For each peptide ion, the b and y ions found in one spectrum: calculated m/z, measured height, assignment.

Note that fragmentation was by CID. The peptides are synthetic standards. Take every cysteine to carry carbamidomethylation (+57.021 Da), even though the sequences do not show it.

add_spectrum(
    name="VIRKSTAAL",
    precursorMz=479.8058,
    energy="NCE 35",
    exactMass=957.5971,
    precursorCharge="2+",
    mz=[203.14, 213.16, 249.18, 274.18, 292.70, 343.22, 369.26, 373.73, 375.22, 378.74, 414.26, 430.27, 462.26, 497.36, 584.39, 590.35, 685.44, 746.45, 756.47, 827.51, 859.54],
    relInt=[20, 20, 1, 3, 2, 6, 40, 7, 3, 36, 100, 8, 31, 23, 14, 10, 17, 15, 52, 14, 2],
    assignment=["y2", "b2", "b4++", "y3", "b5++", "b6++", "b3", "y7++", "y4", "b7++", "b8++", "y8++", "y5", "b4", "b5", "y6", "b6", "y7", "b7", "b8", "y8"]
)

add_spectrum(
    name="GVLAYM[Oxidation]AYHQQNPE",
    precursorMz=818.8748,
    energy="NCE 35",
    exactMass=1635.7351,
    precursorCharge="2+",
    mz=[245.11, 270.18, 341.22, 359.16, 458.20, 487.21, 504.28, 567.24, 575.77, 615.27, 639.80, 648.77, 651.32, 684.29, 696.82, 722.35, 740.83, 745.35, 752.33, 790.36, 885.42, 915.40, 986.43, 1022.48, 1133.47, 1150.54, 1278.59, 1296.53, 1367.57, 1392.64, 1480.65, 1489.69],
    relInt=[21, 1, 3, 7, 1, 1, 1, 1, 1, 3, 3, 2, 3, 4, 39, 5, 3, 14, 13, 1, 10, 4, 4, 5, 4, 4, 24, 3, 1, 100, 1, 1],
    assignment=["y2", "b3", "b4", "y3", "y7++", "y4", "b5", "y9++", "b10++", "y5", "b11++", "y10++", "b6", "y11++", "b12++", "b7", "y12++", "b13++", "y6", "y13++", "b8", "y7", "y8", "b9", "y9", "b10", "b11", "y10", "y11", "b12", "y12", "b13"]
)

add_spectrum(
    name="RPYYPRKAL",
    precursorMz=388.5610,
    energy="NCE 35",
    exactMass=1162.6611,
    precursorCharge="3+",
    mz=[127.58, 132.10, 166.12, 203.14, 209.12, 254.16, 290.65, 292.70, 331.23, 339.17, 417.22, 455.76, 481.27, 487.34, 504.29, 516.79, 580.29, 584.39, 677.34, 747.45, 833.44, 910.51, 961.54, 1007.57],
    relInt=[1, 14, 1, 7, 1, 25, 1, 20, 4, 31, 100, 6, 58, 7, 33, 80, 18, 53, 1, 4, 1, 2, 1, 1],
    assignment=["b2++", "y1", "y3++", "y2", "b3++", "b2", "b4++", "y5++", "y3", "b5++", "b3", "y7++", "b7++", "y4", "y8++", "b8++", "b4", "y5", "b5", "y6", "b6", "y7", "b7", "y8"]
)